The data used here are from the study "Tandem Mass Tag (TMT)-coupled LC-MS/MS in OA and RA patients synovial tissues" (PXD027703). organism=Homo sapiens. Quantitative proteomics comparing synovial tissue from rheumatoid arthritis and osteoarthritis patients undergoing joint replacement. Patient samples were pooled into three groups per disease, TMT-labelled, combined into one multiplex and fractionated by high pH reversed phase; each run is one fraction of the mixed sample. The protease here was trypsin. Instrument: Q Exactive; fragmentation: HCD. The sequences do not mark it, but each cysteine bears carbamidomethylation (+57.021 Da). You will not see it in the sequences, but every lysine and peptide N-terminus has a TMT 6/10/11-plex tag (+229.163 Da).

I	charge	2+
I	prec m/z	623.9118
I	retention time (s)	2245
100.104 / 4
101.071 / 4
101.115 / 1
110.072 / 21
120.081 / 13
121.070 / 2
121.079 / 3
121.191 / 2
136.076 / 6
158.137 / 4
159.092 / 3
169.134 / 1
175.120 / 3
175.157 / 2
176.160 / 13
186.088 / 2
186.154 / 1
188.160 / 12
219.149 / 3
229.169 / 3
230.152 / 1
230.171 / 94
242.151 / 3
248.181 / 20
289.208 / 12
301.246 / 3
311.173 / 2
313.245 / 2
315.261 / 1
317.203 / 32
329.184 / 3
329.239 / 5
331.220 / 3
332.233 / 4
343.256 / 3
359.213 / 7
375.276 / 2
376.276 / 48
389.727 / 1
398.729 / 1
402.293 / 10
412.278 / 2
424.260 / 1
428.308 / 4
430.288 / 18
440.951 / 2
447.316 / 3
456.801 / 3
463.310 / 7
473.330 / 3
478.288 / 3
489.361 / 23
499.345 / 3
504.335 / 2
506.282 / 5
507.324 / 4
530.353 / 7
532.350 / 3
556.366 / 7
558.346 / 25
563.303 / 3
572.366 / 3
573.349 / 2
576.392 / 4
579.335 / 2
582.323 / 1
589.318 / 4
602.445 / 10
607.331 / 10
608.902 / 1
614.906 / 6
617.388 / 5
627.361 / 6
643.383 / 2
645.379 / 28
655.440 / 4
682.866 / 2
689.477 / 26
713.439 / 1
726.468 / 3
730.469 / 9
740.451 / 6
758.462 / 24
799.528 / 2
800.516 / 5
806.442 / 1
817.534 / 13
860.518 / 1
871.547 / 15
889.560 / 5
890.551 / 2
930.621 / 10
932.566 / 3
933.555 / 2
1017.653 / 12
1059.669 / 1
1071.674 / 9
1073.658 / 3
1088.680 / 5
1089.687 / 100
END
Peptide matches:
  SLQSLLK - 95%
Precursor error: +2.3 ppm | Intensity explained: 53% | Backbone bonds with an ion: 6 of 6 | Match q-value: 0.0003 | Measured neutral mass: 1245.809 Da | Stretches of unproven order: none
Peak identities: 230.171 = whole tag | 376.276 = y1 | 317.203 = b1 | 645.379 = b4 | 689.477 = y4 | 558.346 = b3 | 758.462 = b5 | 489.361 = y2 | 430.288 = b2 | 871.547 = b6 | 817.534 = y5 | 289.208 = a1 | 602.445 = y3 | 402.293 = a2 | 930.621 = y6 | 730.469 = a5 | 530.353 = a3 | 614.906 = prec-H2O++ | 627.361 = b4-H2O | 740.451 = b5-H2O | 800.516 = y5-NH3 | 617.388 = a4 | 101.071 = immonium Q | 329.184 = int(LQS) | 799.528 = y5-H2O | 412.278 = b2-H2O | 311.173 = int(LQS-H2O)